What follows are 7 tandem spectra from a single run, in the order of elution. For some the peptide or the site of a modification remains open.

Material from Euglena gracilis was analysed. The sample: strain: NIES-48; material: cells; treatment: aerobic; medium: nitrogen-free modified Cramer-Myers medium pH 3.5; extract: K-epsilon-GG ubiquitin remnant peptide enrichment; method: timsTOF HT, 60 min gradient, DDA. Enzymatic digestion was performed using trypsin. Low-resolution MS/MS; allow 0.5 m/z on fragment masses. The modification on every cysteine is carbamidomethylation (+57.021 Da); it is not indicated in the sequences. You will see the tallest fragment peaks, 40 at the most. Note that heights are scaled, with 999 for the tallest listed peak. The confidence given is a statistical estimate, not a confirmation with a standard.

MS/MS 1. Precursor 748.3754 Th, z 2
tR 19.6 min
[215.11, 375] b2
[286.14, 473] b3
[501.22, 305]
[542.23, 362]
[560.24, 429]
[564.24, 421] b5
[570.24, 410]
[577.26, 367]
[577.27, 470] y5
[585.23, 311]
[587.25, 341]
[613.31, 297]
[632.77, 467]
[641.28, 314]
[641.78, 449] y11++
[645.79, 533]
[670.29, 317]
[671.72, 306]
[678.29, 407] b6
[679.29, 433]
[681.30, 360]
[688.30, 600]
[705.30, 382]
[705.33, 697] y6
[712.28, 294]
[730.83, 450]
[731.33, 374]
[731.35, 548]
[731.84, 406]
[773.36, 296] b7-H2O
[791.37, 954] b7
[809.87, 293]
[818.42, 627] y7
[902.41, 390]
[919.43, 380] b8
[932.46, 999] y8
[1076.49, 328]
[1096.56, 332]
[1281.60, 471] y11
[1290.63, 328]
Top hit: TLADYNIQKESTL, 99%
Mods: none
Molecular formula: C65H106N16O24
Theoretical neutral mass: 1494.7566 Da
Observed mass: 1494.736 Da

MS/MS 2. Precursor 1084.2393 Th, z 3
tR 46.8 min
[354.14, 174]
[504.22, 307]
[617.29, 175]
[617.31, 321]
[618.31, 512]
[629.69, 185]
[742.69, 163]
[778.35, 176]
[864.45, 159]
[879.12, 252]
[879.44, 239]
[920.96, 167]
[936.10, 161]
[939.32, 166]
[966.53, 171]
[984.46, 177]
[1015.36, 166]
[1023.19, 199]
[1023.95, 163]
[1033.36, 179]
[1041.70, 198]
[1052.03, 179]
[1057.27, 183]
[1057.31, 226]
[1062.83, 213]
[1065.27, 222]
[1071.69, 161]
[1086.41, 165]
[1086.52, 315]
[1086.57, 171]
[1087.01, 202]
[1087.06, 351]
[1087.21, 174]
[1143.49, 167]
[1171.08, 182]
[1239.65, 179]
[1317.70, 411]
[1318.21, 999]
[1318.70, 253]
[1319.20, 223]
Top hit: unassigned
Observed mass: 3249.696 Da

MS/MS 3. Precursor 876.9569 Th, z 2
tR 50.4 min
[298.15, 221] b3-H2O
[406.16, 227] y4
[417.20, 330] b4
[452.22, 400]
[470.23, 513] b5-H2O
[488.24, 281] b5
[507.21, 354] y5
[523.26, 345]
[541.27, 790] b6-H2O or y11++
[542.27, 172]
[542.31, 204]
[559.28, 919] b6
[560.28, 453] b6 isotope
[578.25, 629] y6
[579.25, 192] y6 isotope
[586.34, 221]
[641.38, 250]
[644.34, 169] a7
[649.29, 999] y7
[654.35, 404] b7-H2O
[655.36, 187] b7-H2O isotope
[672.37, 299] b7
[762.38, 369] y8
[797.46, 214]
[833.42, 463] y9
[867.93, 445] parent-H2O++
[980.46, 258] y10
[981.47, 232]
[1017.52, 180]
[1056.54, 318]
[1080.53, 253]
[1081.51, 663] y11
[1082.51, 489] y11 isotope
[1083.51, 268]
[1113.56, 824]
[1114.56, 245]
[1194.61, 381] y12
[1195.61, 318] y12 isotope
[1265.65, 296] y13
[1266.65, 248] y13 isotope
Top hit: TTLTAAITM(+15.99)ALAATGN(+0.98)SK, 95%
Mods: oxidation on M9 and deamidation on N16
Molecular formula: C73H129N19O28S
Theoretical neutral mass: 1751.8975 Da
Observed mass: 1751.899 Da

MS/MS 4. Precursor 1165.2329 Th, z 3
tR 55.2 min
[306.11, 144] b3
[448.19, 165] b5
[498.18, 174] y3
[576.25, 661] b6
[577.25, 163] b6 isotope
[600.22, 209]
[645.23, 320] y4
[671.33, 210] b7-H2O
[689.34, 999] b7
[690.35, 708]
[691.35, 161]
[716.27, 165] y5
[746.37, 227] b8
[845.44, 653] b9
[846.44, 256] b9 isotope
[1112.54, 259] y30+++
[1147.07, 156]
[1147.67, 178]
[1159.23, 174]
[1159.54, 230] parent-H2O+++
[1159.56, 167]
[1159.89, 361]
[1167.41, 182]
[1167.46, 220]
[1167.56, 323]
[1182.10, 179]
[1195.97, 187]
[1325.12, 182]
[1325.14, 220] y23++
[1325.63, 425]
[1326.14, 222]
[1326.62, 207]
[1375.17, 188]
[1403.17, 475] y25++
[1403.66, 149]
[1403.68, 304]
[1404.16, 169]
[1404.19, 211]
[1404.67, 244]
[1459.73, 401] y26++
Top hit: ASFAAQIGVPIIMHDYLTGGFTAN(+0.98)TSLAM(+15.99)YCR, 55%
Observed mass: 3492.677 Da

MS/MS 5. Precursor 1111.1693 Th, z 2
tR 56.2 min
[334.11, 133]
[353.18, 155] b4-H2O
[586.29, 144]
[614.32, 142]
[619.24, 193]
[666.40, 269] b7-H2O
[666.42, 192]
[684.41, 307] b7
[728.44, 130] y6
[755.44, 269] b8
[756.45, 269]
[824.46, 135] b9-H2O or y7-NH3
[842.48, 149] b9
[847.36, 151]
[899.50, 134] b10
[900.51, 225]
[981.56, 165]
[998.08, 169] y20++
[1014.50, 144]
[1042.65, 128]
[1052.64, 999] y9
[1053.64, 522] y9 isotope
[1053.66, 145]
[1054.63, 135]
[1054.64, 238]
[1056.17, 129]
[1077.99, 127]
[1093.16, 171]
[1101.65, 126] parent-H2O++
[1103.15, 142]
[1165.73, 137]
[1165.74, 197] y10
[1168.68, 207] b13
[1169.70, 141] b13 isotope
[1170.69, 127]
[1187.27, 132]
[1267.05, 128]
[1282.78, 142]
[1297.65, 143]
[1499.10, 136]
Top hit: LLSGVTIASGGVLPNIQQVLLK picked at isotope +1, 75%
Observed mass: 2220.324 Da (M+1 peak)

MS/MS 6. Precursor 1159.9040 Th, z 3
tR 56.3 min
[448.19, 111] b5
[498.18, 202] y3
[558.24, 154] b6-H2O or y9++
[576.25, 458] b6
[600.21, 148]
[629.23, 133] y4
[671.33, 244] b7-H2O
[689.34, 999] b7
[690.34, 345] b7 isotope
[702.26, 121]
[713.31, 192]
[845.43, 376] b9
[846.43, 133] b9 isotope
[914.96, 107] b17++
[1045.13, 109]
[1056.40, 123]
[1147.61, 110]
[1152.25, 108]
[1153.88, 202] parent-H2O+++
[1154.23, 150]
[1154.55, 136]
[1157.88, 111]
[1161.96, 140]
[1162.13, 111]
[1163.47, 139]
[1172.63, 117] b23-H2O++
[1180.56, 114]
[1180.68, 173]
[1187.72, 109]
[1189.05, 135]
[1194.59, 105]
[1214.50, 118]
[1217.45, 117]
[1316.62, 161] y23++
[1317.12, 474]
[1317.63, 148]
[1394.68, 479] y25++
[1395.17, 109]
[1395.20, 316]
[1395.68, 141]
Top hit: ASFAAQIGVPIIMHDYLTGGFTANTSLAMYCR picked at isotope +1, 75% or ASFAAQIGVPIIMHDYLTGGFTAN(+0.98)TSLAMYCR, 10%
Observed mass: 3476.690 Da (M+1 peak)

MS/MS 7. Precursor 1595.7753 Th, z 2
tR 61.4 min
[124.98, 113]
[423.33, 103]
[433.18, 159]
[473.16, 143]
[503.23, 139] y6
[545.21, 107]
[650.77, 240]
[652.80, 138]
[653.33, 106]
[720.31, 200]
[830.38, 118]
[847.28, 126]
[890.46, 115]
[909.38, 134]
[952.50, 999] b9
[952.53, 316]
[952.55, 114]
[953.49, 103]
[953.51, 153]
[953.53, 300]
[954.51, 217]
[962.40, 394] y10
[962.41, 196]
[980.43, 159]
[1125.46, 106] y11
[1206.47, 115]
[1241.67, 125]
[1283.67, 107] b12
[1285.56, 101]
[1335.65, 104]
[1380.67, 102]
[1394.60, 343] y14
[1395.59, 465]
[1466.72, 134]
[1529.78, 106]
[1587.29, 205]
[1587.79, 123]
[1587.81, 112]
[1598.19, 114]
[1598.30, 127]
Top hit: WLGPLTGQVPAYLTGELPGDYGWDTAGLGAD, 60%
Observed mass: 3189.536 Da